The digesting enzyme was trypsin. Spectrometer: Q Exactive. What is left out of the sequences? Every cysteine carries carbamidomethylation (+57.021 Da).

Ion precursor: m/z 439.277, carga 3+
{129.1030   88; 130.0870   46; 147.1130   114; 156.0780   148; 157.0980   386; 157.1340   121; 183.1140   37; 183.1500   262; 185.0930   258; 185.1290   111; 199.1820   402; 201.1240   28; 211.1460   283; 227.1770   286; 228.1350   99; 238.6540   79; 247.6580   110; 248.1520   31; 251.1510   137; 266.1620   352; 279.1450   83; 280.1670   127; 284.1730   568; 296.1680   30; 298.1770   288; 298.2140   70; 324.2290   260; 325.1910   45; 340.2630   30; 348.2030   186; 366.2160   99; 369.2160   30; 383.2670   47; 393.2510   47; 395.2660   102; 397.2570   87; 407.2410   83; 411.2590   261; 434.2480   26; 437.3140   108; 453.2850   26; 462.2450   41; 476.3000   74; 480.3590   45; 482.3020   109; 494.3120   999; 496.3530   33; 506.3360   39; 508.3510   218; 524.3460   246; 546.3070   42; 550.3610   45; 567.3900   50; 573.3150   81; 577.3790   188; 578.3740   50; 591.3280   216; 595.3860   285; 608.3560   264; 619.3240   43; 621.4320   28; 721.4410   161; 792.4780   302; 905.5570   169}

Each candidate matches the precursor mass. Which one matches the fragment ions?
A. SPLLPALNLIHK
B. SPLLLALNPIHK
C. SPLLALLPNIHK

(B)

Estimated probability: 99%
Labelled peaks: y1 147.1130, y2 284.1730, y3 397.2570, y4 494.3120, y4^2 247.6580, y5 608.3560, y6 721.4410, y7 792.4780, y8 905.5570, y8^2 453.2850, b2 185.0930, b3 298.1770, b4 411.2590, b5 524.3460, b6 595.3860, y1-18 129.1030, y1-17 130.0870, y2-18 266.1620, y4-18 476.3000, y5-17 591.3280, y5-17^2 296.1680, b3-18 280.1670, b4-18 393.2510, b5-18 506.3360, b6-18 577.3790, a2 157.0980, a4 383.2670, a5 496.3530, a6 567.3900, internal LA-28 157.1340, internal PL-28 183.1500, internal LA 185.1290, internal LL-28 199.1820, internal PL 211.1460, internal LL 227.1770, internal LN 228.1350, internal IH 251.1510, internal LLA 298.2140, internal PLL 324.2290, internal LNP 325.1910, internal LLL 340.2630, internal PIH 348.2030, internal PLLL 437.3140, internal NPIH 462.2450, internal PLLLA 508.3510, internal PLLLAL 621.4320